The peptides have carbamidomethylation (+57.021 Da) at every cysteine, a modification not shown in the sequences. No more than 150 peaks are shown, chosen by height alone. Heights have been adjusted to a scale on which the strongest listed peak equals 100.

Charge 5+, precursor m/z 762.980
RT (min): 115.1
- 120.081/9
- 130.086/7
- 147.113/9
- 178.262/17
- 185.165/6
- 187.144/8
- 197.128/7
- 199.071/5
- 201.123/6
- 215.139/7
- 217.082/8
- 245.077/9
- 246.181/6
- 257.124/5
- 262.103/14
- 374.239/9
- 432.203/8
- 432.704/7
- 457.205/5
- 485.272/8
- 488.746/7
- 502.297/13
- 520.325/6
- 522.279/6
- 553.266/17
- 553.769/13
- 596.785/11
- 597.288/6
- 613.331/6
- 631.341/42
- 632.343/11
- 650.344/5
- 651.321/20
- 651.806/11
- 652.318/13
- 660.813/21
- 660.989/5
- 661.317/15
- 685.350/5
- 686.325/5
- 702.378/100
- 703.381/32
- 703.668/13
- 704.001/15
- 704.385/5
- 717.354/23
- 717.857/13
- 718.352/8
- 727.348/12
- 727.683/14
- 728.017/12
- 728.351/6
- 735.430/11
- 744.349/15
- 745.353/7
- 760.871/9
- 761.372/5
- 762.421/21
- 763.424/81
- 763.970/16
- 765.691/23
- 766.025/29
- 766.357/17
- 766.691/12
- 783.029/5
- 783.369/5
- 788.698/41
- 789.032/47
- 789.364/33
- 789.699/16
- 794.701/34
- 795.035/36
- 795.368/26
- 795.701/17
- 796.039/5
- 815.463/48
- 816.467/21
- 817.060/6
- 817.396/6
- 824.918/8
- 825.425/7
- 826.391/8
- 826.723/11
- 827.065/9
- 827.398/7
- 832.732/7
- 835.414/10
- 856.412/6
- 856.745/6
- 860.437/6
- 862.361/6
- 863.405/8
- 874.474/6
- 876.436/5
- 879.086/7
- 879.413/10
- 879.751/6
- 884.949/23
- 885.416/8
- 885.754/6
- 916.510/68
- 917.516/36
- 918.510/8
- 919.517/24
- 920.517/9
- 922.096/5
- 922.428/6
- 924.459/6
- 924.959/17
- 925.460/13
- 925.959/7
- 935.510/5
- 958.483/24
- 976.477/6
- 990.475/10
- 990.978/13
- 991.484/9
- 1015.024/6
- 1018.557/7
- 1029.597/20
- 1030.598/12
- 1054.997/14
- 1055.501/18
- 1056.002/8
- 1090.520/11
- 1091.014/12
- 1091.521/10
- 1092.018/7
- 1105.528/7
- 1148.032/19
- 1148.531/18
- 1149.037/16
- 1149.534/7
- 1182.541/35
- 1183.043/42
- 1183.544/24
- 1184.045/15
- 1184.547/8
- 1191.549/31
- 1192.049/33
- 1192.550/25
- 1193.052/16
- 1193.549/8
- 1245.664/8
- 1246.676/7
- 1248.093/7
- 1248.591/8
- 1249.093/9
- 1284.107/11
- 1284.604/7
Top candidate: LRDHEPDLESQISKAEMEADSLASELTLAEQQVK
Confidence in the match: confident
Modifications: none
Formula: C160H264N44O61S
Calculated monoisotopic mass: 3809.8629 Da
Bonds covered: 28 of 33
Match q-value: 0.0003
Protein match: Structural maintenance of chromosomes protein 4 (SMC4, Q12267)
Protein's organism: Saccharomyces cerevisiae
Measured neutral mass: 3809.864 Da
Residues whose order the peaks leave open: L1-H4, P6-D7, S24-E25
Ion assignments: 130.086 = y1-NH3, 147.113 = y1, 187.144 = int. LT-CO, 197.128 = int. LT-H2O, 199.071 = int. ES-H2O, 201.123 = int. IS, 215.139 = int. LT, 217.082 = int. ES, 246.181 = y2, 257.124 = int. QQ, 374.239 = y3, 432.203 = b7 2+, 432.704 = b7 2+ isotope, 457.205 = int. AEQQ, 485.272 = y4-NH3, 488.746 = b8 2+, 502.297 = y4, 522.279 = b4, 553.266 = b9 2+, 553.769 = b9 2+ isotope, 596.785 = b10 2+, 597.288 = b10 2+ isotope, 613.331 = y5-H2O, 631.341 = y5, 632.343 = y5 isotope, 650.344 = y12-NH3 2+, 651.321 = b5, 651.806 = b11-H2O 2+, 652.318 = b5 isotope, 660.813 = b11 2+, 661.317 = b11 2+ isotope, 685.350 = y6-NH3, 702.378 = y6, 703.381 = y6 isotope, 703.668 = b18 3+, 704.001 = b18 3+ isotope, 704.385 = y6 2nd isotope, 717.354 = b12 2+, 717.857 = b12 2+ isotope, 727.348 = b19 3+, 727.683 = b19 3+ isotope, 728.017 = b19 3+ 2nd isotope, 728.351 = b19 3+ 3rd isotope, 760.871 = b13 2+, 761.372 = b13 2+ isotope, 765.691 = b20 3+, 766.025 = b20 3+ isotope, 766.357 = b20 3+ 2nd isotope, 766.691 = b20 3+ 3rd isotope, 794.701 = b21 3+, 795.035 = b21 3+ isotope, 795.368 = b21 3+ 2nd isotope, 795.701 = b21 3+ 3rd isotope, 815.463 = y7, 816.467 = y7 isotope, 824.918 = b14 2+, 825.425 = b14 2+ isotope, 860.437 = b15 2+, 863.405 = b7, 916.510 = y8, 917.516 = y8 isotope, 924.959 = b16 2+, 925.460 = b16 2+ isotope, 925.959 = b16 2+ 2nd isotope, 958.483 = b8-H2O, 976.477 = b8, 990.475 = b17 2+, 990.978 = b17 2+ isotope, 991.484 = b17 2+ 2nd isotope, 1029.597 = y9, 1030.598 = y9 isotope, 1054.997 = b18 2+, 1055.501 = b18 2+ isotope, 1056.002 = b18 2+ 2nd isotope, 1090.520 = b19 2+, 1091.014 = b19 2+ isotope, 1091.521 = b19 2+ 2nd isotope, 1092.018 = b19 2+ 3rd isotope, 1105.528 = b9, 1148.032 = b20 2+, 1148.531 = b20 2+ isotope, 1149.037 = b20 2+ 2nd isotope, 1149.534 = b20 2+ 3rd isotope, 1182.541 = b21-H2O 2+, 1183.043 = b21-H2O 2+ isotope, 1183.544 = b21-H2O 2+ 2nd isotope, 1184.045 = b21-H2O 2+ 3rd isotope, 1191.549 = b21 2+, 1192.049 = b21 2+ isotope, 1192.550 = b21 2+ 2nd isotope, 1193.052 = b21 2+ 3rd isotope, 1245.664 = y11, 1246.676 = y11 isotope, 1248.093 = b22 2+, 1248.591 = b22 2+ isotope, 1249.093 = b22 2+ 2nd isotope

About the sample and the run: Taxon: Saccharomyces cerevisiae. Experimental condition: material: recombinant full-length Sgo1 with condensin holo-complex; treatment: BS3 crosslinking; extract: gel band, GluC then trypsin digest. Digested with trypsin. Spectra were acquired on Orbitrap Fusion Lumos.